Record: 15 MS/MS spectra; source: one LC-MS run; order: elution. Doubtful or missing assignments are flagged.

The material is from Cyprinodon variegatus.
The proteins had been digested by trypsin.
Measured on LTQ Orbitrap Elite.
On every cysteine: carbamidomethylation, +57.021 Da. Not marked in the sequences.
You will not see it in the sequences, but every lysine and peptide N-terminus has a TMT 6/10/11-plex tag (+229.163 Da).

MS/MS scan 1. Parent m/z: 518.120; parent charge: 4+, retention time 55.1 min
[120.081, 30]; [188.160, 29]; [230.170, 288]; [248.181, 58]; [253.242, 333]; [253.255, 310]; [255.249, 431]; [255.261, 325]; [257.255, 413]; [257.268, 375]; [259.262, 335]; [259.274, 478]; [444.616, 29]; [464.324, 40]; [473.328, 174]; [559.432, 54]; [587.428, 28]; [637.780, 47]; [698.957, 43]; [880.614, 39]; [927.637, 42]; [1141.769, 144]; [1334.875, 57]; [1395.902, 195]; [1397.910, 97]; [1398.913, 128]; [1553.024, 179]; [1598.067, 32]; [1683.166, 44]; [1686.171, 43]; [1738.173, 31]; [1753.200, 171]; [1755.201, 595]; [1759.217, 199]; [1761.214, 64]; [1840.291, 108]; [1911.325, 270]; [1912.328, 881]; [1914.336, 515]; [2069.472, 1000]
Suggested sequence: KVVKPKPK
P(correct): 90%
Runners-up: nothing close
Mods: only the fixed ones | Precursor neutral mass: 2068.451 Da | Residues the ladder does not order: V2-K4, P5-K6, P7-K8
Assigned peaks:
230.170 cleaved tag
473.328 y2
559.432 a1
927.637 y4
464.324 y4^2
587.428 b1

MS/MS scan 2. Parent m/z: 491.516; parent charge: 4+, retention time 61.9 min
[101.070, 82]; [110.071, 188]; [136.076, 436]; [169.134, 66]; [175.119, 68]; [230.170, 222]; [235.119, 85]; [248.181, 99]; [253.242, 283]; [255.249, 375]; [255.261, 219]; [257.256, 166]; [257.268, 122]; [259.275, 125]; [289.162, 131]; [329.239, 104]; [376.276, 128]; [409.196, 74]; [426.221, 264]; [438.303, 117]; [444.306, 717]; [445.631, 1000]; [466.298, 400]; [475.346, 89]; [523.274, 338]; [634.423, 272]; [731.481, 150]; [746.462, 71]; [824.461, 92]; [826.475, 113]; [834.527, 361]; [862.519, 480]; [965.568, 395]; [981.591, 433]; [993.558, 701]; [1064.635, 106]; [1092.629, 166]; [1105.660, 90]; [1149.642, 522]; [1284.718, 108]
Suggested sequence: KGSMMVGYQPHGGR
P(correct): 99%
Runners-up: nothing close
Mods: only the fixed ones | Precursor neutral mass: 1962.035 Da | Residues the ladder does not order: K1-S3, Y8-Q9
Assigned peaks:
993.558 b5
1149.642 b7
862.519 b4
136.076 immonium Y
965.568 a5
834.527 a4
523.274 y5
426.221 y4
230.170 cleaved tag
110.071 immonium H
1092.629 b6
731.481 b3
289.162 y3
1064.635 a6
101.070 immonium Q
409.196 y4-NH3
175.119 y1

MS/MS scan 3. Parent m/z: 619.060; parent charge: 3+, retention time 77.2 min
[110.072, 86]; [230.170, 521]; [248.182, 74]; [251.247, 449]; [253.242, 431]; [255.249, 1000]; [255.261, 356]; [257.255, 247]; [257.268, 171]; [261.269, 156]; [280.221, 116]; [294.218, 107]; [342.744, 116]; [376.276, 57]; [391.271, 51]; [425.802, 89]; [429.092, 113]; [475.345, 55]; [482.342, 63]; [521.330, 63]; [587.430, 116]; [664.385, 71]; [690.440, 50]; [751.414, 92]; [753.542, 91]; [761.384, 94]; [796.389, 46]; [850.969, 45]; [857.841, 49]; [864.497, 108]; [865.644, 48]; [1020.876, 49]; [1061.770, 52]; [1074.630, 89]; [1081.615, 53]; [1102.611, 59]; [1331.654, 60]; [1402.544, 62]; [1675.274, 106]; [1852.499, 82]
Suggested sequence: KPPPIISSSNK
P(correct): 99%
Runners-up: nothing close
Mods: only the fixed ones | Precursor neutral mass: 1854.158 Da | Residues the ladder does not order: P4-I5, S8-N10
Assigned peaks:
230.170 cleaved tag
587.430 b1
342.744 b2^2
864.497 y6
294.218 b1^2
751.414 y5
753.542 a3
1074.630 y8
664.385 y4
376.276 y1
391.271 b3^2

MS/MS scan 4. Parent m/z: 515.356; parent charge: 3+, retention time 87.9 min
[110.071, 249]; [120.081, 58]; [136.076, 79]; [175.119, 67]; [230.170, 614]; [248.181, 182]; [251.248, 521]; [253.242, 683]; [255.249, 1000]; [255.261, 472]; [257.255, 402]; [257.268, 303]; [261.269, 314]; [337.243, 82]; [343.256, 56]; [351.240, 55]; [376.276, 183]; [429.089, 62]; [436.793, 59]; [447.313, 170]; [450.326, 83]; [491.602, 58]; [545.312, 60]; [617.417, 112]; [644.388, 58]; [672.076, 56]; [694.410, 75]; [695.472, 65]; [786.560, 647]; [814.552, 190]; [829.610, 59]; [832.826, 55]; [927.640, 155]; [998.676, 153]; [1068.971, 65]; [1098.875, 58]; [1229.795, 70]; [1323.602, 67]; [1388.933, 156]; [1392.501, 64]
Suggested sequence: KNLIAVAK
P(correct): 99%
Runners-up: nothing close
Mods: only the fixed ones | Precursor neutral mass: 1543.046 Da | Residues the ladder does not order: K1-N2
Assigned peaks:
786.560 a3
230.170 cleaved tag
814.552 b3
376.276 y1
447.313 y2
927.640 b4
998.676 b5
617.417 y4
351.240 b2^2

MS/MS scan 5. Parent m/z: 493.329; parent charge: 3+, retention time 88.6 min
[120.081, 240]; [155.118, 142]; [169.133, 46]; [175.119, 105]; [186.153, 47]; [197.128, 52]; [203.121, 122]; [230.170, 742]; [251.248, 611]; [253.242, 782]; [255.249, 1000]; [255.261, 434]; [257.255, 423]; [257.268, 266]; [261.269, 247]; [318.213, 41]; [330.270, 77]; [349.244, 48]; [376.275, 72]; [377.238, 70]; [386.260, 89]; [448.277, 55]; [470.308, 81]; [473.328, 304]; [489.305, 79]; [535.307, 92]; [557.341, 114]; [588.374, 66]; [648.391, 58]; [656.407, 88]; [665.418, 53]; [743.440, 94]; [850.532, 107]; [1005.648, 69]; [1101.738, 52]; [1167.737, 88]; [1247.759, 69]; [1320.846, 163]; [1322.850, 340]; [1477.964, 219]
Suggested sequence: FASLKPK
P(correct): 90%
Runners-up: nothing close
Mods: only the fixed ones | Precursor neutral mass: 1476.965 Da | Residues the ladder does not order: none
Assigned peaks:
230.170 cleaved tag
473.328 y2
120.081 immonium F
1477.964 parent
535.307 b3
376.275 y1
377.238 b1
1005.648 b5
648.391 b4
448.277 b2
1101.738 y6
349.244 a1

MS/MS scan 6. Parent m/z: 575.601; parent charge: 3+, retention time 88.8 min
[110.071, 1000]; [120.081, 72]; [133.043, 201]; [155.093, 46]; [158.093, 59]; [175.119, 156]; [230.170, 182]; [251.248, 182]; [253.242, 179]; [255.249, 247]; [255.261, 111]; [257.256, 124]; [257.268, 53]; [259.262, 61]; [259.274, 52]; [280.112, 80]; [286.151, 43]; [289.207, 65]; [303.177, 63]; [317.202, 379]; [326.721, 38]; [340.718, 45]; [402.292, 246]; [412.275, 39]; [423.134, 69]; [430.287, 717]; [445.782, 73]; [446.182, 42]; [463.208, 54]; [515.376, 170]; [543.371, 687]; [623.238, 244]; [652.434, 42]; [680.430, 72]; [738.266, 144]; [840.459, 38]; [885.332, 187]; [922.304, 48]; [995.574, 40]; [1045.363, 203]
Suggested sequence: SLLHCFDCCGAR
P(correct): 99%
Runners-up: nothing close
Mods: only the fixed ones | Precursor neutral mass: 1723.781 Da | Residues the ladder does not order: G10-A11
Assigned peaks:
110.071 immonium H
430.287 b2
543.371 b3
317.202 b1
402.292 a2
623.238 y5
1045.363 y8
133.043 immonium C(cam)
885.332 y7
230.170 cleaved tag
515.376 a3
175.119 y1
738.266 y6
120.081 immonium F
680.430 b4
423.134 int(CFD)
289.207 a1
303.177 y3
158.093 y1-NH3
463.208 y4
340.718 b4^2
286.151 y3-NH3
652.434 a4
446.182 y4-NH3
412.275 b2-H2O
840.459 b5

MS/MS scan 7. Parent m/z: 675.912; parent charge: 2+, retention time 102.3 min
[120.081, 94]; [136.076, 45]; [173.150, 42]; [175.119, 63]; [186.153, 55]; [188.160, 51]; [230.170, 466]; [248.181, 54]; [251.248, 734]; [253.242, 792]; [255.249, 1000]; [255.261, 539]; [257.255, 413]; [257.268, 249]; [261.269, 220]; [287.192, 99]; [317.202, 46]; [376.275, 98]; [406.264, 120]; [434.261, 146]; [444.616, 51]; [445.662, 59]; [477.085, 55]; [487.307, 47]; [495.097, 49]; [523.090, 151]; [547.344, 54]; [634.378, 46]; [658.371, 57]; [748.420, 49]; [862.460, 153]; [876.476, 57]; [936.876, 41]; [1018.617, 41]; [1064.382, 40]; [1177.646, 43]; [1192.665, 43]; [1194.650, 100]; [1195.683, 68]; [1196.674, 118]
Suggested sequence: GFLSNNIK
P(correct): 90%
Runners-up: nothing close
Mods: only the fixed ones | Precursor neutral mass: 1349.809 Da | Residues the ladder does not order: none
Assigned peaks:
230.170 cleaved tag
862.460 b6
434.261 b2
406.264 a2
287.192 b1
376.275 y1
120.081 immonium F
547.344 b3
748.420 b5
634.378 b4

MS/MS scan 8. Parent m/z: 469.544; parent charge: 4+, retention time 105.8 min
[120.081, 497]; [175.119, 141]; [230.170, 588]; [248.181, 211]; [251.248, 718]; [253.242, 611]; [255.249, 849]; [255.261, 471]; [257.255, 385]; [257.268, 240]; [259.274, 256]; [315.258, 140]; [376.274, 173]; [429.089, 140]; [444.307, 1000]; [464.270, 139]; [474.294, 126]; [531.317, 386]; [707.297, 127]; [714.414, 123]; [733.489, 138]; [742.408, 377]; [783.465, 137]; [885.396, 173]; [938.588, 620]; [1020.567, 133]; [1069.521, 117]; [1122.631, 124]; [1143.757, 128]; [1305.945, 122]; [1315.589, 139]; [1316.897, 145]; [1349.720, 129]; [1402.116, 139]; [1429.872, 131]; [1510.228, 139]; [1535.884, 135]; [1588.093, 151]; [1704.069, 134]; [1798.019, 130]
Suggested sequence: IMGPNFVPGKK
P(correct): 98%
Runners-up: nothing close
Mods: only the fixed ones | Precursor neutral mass: 1874.147 Da | Residues the ladder does not order: I1-M2, P4-N5, F6-V7, P8-K10
Assigned peaks:
444.307 y4^2
230.170 cleaved tag
120.081 immonium F
531.317 b3
742.408 b5
376.274 y1
315.258 a1
474.294 b2
714.414 a5

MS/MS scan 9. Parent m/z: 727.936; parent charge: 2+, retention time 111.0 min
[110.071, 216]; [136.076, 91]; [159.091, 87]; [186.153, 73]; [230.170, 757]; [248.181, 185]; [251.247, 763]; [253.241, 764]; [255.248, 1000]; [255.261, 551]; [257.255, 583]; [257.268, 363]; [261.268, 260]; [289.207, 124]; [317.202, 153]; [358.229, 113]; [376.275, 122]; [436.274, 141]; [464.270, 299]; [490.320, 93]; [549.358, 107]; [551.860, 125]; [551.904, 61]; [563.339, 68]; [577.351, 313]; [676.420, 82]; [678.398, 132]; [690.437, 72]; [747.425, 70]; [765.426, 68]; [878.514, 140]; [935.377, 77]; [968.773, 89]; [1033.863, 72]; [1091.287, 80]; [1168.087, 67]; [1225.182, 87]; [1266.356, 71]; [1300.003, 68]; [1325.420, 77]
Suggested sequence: SFITSISNK
P(correct): 99%
Runners-up: nothing close
Mods: only the fixed ones | Precursor neutral mass: 1453.857 Da | Residues the ladder does not order: none
Assigned peaks:
230.170 cleaved tag
577.351 b3
464.270 b2
317.202 b1
436.274 a2
878.514 b6
678.398 b4
289.207 a1
376.275 y1
549.358 a3
490.320 y2
690.437 y4
747.425 b5-H2O
765.426 b5

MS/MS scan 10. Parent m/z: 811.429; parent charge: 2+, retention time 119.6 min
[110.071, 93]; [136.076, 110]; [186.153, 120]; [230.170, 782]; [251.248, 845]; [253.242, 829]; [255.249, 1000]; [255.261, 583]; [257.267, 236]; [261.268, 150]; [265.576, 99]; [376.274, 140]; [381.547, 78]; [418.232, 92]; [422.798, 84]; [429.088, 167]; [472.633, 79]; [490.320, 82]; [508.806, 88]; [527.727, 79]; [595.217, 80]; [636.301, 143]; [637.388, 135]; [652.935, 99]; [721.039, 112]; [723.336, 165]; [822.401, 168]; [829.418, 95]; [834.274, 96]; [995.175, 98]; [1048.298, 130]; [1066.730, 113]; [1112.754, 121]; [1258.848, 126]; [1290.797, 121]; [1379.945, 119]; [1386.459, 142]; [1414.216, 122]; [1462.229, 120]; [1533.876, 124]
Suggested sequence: MGMSSVYFNK
P(correct): 90%
Runners-up: nothing close
Mods: only the fixed ones | Precursor neutral mass: 1620.843 Da | Residues the ladder does not order: M1-G2, M3-S4
Assigned peaks:
230.170 cleaved tag
822.401 b6
723.336 b5
636.301 b4
376.274 y1
637.388 y3
136.076 immonium Y
418.232 b2
490.320 y2

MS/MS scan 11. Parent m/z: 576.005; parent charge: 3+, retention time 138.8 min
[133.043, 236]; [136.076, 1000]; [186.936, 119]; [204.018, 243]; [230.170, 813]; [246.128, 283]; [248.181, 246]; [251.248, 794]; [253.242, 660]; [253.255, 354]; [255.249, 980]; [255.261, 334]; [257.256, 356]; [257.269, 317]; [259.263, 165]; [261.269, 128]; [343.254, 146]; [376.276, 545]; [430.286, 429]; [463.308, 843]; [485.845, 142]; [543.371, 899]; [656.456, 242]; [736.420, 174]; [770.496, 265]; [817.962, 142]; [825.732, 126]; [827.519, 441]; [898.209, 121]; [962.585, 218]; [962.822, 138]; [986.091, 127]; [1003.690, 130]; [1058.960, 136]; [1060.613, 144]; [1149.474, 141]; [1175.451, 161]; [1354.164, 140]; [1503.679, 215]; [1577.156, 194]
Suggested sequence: LSLIGGGYCLSK
P(correct): 99%
Runners-up: nothing close
Mods: only the fixed ones | Precursor neutral mass: 1724.993 Da | Residues the ladder does not order: C9-L10
Assigned peaks:
136.076 immonium Y
543.371 b3
463.308 y2
230.170 cleaved tag
376.276 y1
827.519 b7
430.286 b2
770.496 b6
656.456 b4
133.043 immonium C(cam)
736.420 y4
343.254 b1

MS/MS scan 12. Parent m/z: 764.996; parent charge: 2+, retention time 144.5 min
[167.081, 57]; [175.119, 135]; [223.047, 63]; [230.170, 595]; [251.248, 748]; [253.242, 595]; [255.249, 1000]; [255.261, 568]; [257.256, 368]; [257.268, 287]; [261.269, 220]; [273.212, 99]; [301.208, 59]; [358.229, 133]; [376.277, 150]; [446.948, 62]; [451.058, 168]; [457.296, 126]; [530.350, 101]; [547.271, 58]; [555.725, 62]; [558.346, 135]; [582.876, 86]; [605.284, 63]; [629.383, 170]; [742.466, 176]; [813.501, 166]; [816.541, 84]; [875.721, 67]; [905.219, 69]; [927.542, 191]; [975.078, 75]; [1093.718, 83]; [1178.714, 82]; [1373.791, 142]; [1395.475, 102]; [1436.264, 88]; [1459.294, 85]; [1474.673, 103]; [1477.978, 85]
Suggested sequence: AGVTALANILK
P(correct): 99%
Runners-up: nothing close
Mods: only the fixed ones | Precursor neutral mass: 1527.977 Da | Residues the ladder does not order: none
Assigned peaks:
230.170 cleaved tag
927.542 b8
742.466 b6
629.383 b5
813.501 b7
376.277 y1
558.346 b4
358.229 b2
457.296 b3
530.350 a4
273.212 a1
301.208 b1

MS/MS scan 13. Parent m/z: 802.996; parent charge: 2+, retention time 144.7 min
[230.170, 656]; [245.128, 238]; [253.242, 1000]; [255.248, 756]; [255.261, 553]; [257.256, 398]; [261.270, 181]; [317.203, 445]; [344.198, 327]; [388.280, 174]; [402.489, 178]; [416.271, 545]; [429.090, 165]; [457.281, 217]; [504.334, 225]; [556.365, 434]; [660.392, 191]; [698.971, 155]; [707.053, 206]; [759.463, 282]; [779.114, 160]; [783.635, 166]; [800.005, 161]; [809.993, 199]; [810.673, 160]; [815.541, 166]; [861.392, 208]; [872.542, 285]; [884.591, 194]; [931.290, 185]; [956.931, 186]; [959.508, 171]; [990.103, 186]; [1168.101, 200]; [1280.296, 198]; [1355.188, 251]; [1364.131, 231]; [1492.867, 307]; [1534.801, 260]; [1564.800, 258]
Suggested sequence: SVPFVIIPM(+15.99)K
P(correct): 95%
Runners-up: nothing close
Mods: oxidation on M9 | Precursor neutral mass: 1603.977 Da | Residues the ladder does not order: P3-F4, I7-K10
Assigned peaks:
230.170 cleaved tag
416.271 b2
317.203 b1
556.365 y3-CH4SO
872.542 b6
759.463 b5
660.392 b4
388.280 a2

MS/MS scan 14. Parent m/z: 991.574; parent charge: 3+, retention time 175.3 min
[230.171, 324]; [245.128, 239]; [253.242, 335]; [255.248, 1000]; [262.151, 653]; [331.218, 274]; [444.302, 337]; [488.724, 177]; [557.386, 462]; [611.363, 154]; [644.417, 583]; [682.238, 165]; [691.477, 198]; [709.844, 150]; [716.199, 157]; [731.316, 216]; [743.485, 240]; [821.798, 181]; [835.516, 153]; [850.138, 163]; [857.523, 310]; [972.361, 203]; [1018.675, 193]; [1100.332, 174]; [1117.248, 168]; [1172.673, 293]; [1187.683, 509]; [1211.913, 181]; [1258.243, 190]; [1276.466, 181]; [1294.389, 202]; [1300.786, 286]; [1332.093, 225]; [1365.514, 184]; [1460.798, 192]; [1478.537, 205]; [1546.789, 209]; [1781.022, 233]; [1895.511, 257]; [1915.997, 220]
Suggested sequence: TLLSVGGTVNGISPFISLVGKPDSR
P(correct): 90%
Runners-up: nothing close
Mods: only the fixed ones | Precursor neutral mass: 2971.700 Da | Residues the ladder does not order: T8-F15, S17-D23, S24-R25
Assigned peaks:
262.151 y2
644.417 b4
1187.683 y9
557.386 b3
444.302 b2
230.171 cleaved tag
857.523 b7
1300.786 y10
331.218 b1
743.485 b5

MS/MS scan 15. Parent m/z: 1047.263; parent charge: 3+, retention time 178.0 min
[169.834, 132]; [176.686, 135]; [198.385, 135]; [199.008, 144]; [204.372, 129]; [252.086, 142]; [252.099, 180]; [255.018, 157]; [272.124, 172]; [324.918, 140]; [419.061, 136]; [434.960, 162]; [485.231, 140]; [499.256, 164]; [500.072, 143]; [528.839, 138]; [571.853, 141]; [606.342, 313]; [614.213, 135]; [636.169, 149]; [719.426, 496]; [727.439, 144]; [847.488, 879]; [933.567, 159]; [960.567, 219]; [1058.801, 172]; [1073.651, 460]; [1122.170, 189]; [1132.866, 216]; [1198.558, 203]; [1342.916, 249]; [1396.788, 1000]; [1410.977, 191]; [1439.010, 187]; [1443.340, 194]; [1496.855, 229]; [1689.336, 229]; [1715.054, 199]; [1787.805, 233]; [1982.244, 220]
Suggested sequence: TFQLQLLSPSSNVVPALNQGTVTQVIR
P(correct): 60%
Runners-up: none of these (40%)
Precursor neutral mass: 3138.767 Da
Assigned peaks:
1396.788 y13
847.488 b5
719.426 b4
1073.651 b7
606.342 b3
960.567 b6
272.124 int(SPS)
485.231 int(PSSNV)